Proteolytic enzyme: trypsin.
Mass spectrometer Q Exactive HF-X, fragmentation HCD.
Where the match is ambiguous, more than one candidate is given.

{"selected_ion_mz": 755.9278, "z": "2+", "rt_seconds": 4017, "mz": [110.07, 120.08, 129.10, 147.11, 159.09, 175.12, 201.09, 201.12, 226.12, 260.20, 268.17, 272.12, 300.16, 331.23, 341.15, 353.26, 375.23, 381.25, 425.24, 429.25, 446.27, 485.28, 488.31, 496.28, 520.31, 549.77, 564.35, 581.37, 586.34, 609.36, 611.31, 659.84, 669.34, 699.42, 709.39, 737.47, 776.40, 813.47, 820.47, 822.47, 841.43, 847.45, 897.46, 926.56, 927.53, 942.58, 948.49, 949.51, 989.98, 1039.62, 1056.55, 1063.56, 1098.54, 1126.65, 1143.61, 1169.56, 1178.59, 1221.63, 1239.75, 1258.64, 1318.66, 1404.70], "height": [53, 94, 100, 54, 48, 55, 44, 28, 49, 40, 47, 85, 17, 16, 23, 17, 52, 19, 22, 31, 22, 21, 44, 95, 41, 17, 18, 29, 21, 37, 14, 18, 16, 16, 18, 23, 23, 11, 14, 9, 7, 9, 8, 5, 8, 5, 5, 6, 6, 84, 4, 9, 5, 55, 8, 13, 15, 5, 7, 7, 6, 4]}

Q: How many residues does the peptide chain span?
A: 14 residues.

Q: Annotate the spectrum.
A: 147.11 y1 +K, 331.23 y3 +LA, 1039.62 y9, 520.31 y9^2, 1126.65 y10 +S, 201.09 b2 +EA, 272.12 b3 +A, 129.10 y1-H2O, 201.12 y2-NH3, 709.39 int. PEQIQI

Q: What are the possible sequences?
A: EAALSPEQIQILAK
Estimated confidence: confident, 98%
Next best: none
Likely also present: LHSIILANPQDNENFIATVR, 3+, precursor 755.74. Ions: 175.12 y1, 446.27 y4, 564.35 b5, 820.47 y7, 949.51 y8, 1063.56 y9, 1178.59 y10